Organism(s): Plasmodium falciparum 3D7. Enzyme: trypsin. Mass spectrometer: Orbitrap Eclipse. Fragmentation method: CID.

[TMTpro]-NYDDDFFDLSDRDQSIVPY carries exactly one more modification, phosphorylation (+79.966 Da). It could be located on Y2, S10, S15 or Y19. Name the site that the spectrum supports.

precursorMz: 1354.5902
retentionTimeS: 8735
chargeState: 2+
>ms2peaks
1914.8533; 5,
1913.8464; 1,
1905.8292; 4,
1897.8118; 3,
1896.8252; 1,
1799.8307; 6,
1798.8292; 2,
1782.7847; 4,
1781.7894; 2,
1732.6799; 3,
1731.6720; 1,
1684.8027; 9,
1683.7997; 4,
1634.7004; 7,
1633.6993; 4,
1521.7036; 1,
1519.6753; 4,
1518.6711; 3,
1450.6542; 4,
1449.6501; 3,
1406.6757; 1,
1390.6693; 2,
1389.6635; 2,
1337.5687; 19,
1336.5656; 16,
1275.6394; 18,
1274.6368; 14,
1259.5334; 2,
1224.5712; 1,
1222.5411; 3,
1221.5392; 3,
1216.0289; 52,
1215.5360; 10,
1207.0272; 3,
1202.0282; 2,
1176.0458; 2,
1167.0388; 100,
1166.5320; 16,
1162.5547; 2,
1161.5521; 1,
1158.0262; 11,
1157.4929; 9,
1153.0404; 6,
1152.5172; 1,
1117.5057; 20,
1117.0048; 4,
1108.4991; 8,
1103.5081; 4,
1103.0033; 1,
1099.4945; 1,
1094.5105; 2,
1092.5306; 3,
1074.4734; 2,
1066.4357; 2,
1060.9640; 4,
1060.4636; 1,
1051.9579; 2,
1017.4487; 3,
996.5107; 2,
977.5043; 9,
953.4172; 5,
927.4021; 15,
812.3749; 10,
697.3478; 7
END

Ion(s) y8 at 977.5043, y9 at 1092.5306 and b11 at 1731.6720: match for S10, no match for S15. The fragment evidence, b4 at 812.3749, b5 at 927.4021 and b8 at 1336.5656, agrees with S10 but not with Y2. The evidence from y8 at 977.5043, y9 at 1092.5306 and b11 at 1731.6720 fits S10 and not Y19. Position of the modification: S10. Written out: [TMTpro]-NYDDDFFDLS[Phospho]DRDQSIVPY.

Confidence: very strong, 99%
Peak identities: 977.5043 y8; 1092.5306 y9; 1259.5334 y10; 1634.7004 y13; 1781.7894 y14; 1896.8252 y15; 697.3478 b3; 812.3749 b4; 927.4021 b5; 1074.4734 b6; 1221.5392 b7; 1336.5656 b8; 1449.6501 b9; 1731.6720 b11; 1215.5360 b17^2; 1161.5521 y10-H3PO4; 1274.6368 y11-H3PO4; 1389.6635 y12-H3PO4; 1683.7997 y14-H3PO4; 1798.8292 y15-H3PO4; 1913.8464 y16-H3PO4; 1518.6711 b10-H3PO4; 1633.6993 b11-H3PO4; 1060.4636 b15-H3PO4^2; 1117.0048 b16-H3PO4^2; 1157.4929 b16-NH3^2; 1166.5320 b17-H3PO4^2; 1207.0272 b17-NH3^2; 1222.5411 b7 isotope; 1275.6394 y11-H3PO4 isotope; 1337.5687 b8 isotope; 1390.6693 y12-H3PO4 isotope; 1450.6542 b9 isotope; 1519.6753 b10-H3PO4 isotope; 1732.6799 b11 isotope; 1782.7847 y14 isotope